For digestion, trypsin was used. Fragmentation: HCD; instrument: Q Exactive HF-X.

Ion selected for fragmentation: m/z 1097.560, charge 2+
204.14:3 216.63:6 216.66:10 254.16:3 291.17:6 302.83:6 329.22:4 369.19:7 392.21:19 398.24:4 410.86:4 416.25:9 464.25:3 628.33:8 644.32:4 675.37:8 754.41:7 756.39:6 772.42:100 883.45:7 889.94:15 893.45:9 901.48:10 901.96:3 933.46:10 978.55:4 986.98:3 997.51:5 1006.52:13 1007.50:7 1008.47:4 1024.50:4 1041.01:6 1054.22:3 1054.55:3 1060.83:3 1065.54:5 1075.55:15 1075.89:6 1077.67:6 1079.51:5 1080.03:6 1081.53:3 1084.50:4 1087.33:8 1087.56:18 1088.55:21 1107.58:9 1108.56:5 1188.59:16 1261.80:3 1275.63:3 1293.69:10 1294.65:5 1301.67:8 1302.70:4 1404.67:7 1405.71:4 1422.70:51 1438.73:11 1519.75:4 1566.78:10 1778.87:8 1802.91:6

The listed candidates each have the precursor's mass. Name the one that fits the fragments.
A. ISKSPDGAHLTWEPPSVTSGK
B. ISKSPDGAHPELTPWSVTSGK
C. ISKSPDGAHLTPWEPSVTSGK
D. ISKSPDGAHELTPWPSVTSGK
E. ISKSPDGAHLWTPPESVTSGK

Select A (ISKSPDGAHLTWEPPSVTSGK). The b and y ion matches total 28 for A, 19 for B, 25 for C, 21 for D and 22 for E.

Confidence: 0.99
Fragment matches: 772.42 y8+; 1422.70 b13+; 1088.55 parent-H2O++; 392.21 y4+; 1087.56 y10+; 1188.59 y11+; 889.94 y17++; 1006.52 b10+; 1438.73 y13+; 1566.78 y15+; 901.48 y9+; 933.46 y18++; 1107.58 b11+; 893.45 b9+; 416.25 b4+; 1778.87 y17+; 628.33 b6+; 1301.67 y12+; 675.37 y7+; 754.41 y8-H2O+; 1404.67 b13-H2O+; 883.45 y9-H2O+; 291.17 y3+; 1041.01 y20++; 1802.91 b17+; 756.39 b8+; 997.51 y19++; 1024.50 b20++; 1519.75 b14+; 329.22 b3+; 398.24 b4-H2O+; 901.96 b17++; 986.98 b19-H2O++; 204.14 y2+; 1275.63 b12-H2O+